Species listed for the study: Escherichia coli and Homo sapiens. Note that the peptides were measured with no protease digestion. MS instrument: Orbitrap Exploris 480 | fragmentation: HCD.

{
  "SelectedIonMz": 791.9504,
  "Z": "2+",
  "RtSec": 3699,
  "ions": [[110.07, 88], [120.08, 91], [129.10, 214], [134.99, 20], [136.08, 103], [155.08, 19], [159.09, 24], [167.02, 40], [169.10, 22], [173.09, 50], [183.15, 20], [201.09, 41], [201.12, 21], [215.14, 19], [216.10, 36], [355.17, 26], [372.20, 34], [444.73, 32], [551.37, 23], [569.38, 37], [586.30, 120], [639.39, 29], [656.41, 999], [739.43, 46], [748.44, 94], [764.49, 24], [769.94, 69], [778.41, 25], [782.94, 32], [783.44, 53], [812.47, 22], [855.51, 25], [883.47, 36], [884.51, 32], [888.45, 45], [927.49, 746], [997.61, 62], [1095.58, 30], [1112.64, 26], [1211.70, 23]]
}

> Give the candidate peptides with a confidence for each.
TNRVDILDPALLRS (99%)

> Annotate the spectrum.
169.10 -> int(PA), 216.10 -> b2, 355.17 -> b3-NH3, 372.20 -> b3, 551.37 -> int(PALLR), 586.30 -> b5, 639.39 -> y6-NH3, 656.41 -> y6, 739.43 -> b13++, 782.94 -> p-H2O++, 783.44 -> p-NH3++, 812.47 -> b7, 927.49 -> b8, 997.61 -> y9, 1095.58 -> b10, 1112.64 -> y10, 1211.70 -> y11